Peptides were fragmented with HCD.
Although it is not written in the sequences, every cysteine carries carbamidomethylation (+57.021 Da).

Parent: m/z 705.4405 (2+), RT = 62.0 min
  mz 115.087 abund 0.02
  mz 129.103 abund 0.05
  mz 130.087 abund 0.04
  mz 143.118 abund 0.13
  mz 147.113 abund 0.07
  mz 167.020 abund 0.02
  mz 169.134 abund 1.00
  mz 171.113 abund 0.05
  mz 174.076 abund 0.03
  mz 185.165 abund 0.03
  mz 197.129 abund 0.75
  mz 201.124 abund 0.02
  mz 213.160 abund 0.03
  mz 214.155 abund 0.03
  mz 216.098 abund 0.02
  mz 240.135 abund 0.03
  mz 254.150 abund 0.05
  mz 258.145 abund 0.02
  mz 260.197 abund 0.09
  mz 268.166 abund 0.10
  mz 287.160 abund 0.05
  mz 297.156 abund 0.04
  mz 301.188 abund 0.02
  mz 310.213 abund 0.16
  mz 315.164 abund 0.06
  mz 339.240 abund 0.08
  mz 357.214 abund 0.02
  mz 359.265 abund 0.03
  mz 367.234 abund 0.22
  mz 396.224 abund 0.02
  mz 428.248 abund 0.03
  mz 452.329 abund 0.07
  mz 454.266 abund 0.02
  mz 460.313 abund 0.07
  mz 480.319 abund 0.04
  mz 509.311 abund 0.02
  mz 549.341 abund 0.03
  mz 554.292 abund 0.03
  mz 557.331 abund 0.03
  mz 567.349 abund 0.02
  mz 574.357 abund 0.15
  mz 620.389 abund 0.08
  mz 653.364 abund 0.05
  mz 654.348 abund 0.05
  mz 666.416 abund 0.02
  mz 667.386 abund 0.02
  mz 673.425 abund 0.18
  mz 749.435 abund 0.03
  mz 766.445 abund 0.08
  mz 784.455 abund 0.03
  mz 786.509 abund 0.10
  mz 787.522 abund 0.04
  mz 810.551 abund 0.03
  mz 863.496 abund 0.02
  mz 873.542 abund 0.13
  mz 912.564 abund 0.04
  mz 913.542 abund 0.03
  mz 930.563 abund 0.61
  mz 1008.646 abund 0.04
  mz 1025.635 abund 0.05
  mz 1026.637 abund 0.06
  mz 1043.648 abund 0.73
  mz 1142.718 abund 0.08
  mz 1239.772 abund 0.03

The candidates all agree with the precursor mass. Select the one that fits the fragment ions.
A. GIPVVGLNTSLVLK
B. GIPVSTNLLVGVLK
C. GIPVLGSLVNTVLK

Best fit: C
Series b and y, matched ions: 10 for A, 11 for B and 17 for C.

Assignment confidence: 0.99
Annotated peaks: 169.134 [internal PV-CO], 197.129 [internal PV], 1043.648 [y10], 930.563 [y9], 367.234 [b4], 673.425 [y6], 310.213 [internal IPV], 574.357 [y5], 873.542 [y8], 143.118 [a2], 268.166 [b3], 786.509 [y7], 260.197 [y2], 339.240 [a4], 620.389 [y12^2], 1142.718 [y11], 460.313 [y4], 147.113 [y1], 1026.637 [y10-H2O isotope], 315.164 [internal VNT], 129.103 [y1-H2O], 1025.635 [y10-H2O], 171.113 [b2], 297.156 [internal VNT-H2O], 480.319 [b5], 130.087 [y1-NH3], 359.265 [y3], 185.165 [internal VL-CO], 1239.772 [y12], 240.135 [internal LGS-H2O], 913.542 [y9-NH3], 557.331 [y5-NH3], 213.160 [internal VL], 428.248 [internal LVNT], 567.349 [internal PVLGSL], 216.098 [internal NT], 201.124 [internal SL], 258.145 [internal LGS], 357.214 [internal VLGS], 454.266 [internal PVLGS]